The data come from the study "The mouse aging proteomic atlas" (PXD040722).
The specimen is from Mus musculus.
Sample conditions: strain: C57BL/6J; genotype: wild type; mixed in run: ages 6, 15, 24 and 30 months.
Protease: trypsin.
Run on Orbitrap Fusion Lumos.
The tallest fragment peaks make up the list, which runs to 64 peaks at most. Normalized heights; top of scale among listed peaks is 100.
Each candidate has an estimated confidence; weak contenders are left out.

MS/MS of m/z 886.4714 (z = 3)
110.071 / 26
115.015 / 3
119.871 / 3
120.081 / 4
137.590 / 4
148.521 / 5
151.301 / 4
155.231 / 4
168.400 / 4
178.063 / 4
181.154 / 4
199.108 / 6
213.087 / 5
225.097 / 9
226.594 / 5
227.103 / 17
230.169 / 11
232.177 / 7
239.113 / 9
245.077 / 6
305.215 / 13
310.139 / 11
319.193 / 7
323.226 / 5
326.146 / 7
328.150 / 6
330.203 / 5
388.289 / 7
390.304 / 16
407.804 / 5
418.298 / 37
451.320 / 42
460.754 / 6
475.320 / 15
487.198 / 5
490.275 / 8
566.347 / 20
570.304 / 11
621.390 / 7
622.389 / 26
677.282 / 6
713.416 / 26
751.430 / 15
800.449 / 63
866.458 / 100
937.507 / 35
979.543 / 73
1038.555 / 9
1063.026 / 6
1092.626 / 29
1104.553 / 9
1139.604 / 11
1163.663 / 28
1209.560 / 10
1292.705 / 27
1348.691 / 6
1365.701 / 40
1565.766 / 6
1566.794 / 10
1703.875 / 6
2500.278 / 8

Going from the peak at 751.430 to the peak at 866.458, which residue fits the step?
Delta = 115.028; match: aspartate (D) (residue mass 115.027).

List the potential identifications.
  (tmtpro)-LGFEDLIAEPETTHSFDK(tmtpro) - 0.99

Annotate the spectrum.
y1 +K(tmtpro) at 451.320 | y2 +D at 566.347 | y3 +F at 713.416 | y4 +S at 800.449 | y5 +H at 937.507 | y6 +T at 1038.555 | y7 +T at 1139.604 | y7^2+ at 570.304 | y9 +PE at 1365.701 | y11 +AE at 1565.766 | b1 +(tmtpro)-L at 418.298 | b2 +G at 475.320 | b3 +F at 622.389 | b4 +E at 751.430 | b5 +D at 866.458 | b6 +L at 979.543 | b7 +I at 1092.626 | b8 +A at 1163.663 | b9 +E at 1292.705 | a1 at 390.304 | int. EP-28 at 199.108 | int. HS at 225.097 | int. EP at 227.103 | int. TH at 239.113 | int. ED at 245.077 | int. PET-18 at 310.139 | int. THS at 326.146 | int. PET at 328.150 | imm(H) at 110.071 | imm(F) at 120.081 | cleaved tag at 305.215

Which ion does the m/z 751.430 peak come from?
m/z 751.430 is identified as b4, representing the first 4 residues (LGFE), charge 1+.

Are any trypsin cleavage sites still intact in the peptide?
No, none.

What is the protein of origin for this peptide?
Caveolin-2 (Cav2, Q9WVC3), residues 51 to 68 (other genes whose proteins hold it: 1).

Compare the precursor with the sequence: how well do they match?
The error is +1.6 ppm, given a calculated m/z of 886.4700.